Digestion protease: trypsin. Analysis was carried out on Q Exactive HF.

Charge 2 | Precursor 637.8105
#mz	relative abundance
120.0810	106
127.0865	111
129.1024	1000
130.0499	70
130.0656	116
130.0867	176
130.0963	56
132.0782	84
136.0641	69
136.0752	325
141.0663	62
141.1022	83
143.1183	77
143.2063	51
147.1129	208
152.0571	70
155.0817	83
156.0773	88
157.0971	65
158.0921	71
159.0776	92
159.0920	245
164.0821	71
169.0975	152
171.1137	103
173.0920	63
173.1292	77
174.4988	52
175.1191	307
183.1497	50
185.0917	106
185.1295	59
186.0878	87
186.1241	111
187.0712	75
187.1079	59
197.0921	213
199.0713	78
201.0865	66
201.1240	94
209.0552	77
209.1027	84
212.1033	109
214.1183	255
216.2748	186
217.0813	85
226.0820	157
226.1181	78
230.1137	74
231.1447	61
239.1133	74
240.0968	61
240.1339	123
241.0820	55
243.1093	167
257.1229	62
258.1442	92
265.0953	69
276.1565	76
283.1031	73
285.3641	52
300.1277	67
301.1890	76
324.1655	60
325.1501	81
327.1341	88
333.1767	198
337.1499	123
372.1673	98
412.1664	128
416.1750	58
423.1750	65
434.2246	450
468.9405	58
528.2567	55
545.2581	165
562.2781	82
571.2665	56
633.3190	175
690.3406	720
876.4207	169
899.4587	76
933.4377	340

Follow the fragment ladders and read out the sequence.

Precursor neutral mass is 1273.606 Da (m/z 637.8105, charge state 2+).

The y series goes from the C-terminus, and its starting value is water plus a proton (19.018):
y1 147.1129: +128.0951 = K
y2 276.1565: +129.0436 = E
y3 333.1767: +57.0202 = G
y4 434.2246: +101.0479 = T
y5 562.2781: +128.0535 = Q
y6 633.3190: +71.0409 = A
y7 690.3406: +57.0216 = G
y8 876.4207: +186.0801 = W
y9 933.4377: +57.0170 = G
The gap from the last y ion to the whole peptide (MH+) is 341.18, which corresponds to an unresolved gap

Result: (341.18 Da)GWGAQTGEK, incomplete where a mass is shown.

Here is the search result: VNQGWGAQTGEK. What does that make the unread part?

VNQ weighs 341.170, for the gap of 341.18.
Calculated mass 1273.605 Da; observed 1273.606 Da.

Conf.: secure, 99%
Fragment matches: 147.1129 = y1, 276.1565 = y2, 333.1767 = y3, 434.2246 = y4, 562.2781 = y5, 633.3190 = y6, 690.3406 = y7, 876.4207 = y8, 933.4377 = y9, 214.1183 = b2, 129.1024 = y1-H2O, 130.0867 = y1-NH3, 258.1442 = y2-H2O, 545.2581 = y5-NH3, 197.0921 = b2-NH3, 324.1655 = b3-H2O, 325.1501 = b3-NH3, 186.1241 = a2, 257.1229 = GAQ internal, 300.1277 = NQG internal, 372.1673 = QGW internal, 416.1750 = QTGE internal, 159.0920 = immonium W